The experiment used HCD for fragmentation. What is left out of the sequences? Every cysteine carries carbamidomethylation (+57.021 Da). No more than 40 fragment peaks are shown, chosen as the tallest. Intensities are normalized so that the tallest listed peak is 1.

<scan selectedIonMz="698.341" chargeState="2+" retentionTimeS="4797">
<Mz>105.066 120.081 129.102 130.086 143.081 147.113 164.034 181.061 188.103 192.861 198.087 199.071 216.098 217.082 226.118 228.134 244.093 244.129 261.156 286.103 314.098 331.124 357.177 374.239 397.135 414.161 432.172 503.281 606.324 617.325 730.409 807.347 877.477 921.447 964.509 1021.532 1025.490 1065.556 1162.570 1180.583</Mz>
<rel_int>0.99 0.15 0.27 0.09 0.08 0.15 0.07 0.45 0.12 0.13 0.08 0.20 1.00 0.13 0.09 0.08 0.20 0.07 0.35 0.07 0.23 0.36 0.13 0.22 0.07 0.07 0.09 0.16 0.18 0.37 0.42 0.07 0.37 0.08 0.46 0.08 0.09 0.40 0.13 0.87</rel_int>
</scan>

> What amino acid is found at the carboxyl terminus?
That is lysine (K).

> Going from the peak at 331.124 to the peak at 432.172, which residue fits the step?
The residue mass of threonine (T) is 101.048, which matches the gap of 101.048.

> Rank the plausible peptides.
SQDTSFLNELNK (99%)

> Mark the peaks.
y1 147.113
y2 261.156
y3 374.239
y4 503.281
y5 617.325
y6 730.409
y7 877.477
y8 964.509
y9 1065.556
y10 1180.583
b2 216.098
b3 331.124
b4 432.172
y1-H2O 129.102
y1-NH3 130.086
y2-NH3 244.129
y10-H2O 1162.570
b2-H2O 198.087
b2-NH3 199.071
b3-NH3 314.098
b4-H2O 414.161
a2 188.103
DT internal 217.082
LN internal 228.134
QD internal 244.093
LNE internal 357.177
imm F 120.081

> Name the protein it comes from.
Complement component C8 alpha chain (C8A, P07357), residues 270 to 281.

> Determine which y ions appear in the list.
y1, y2, y3, y4, y5, y6, y7, y8, y9 and y10.

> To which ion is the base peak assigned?
m/z 216.098 is due to b2, that is, the first 2 residues (SQ), charge 1+.

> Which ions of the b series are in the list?
b2, b3 and b4.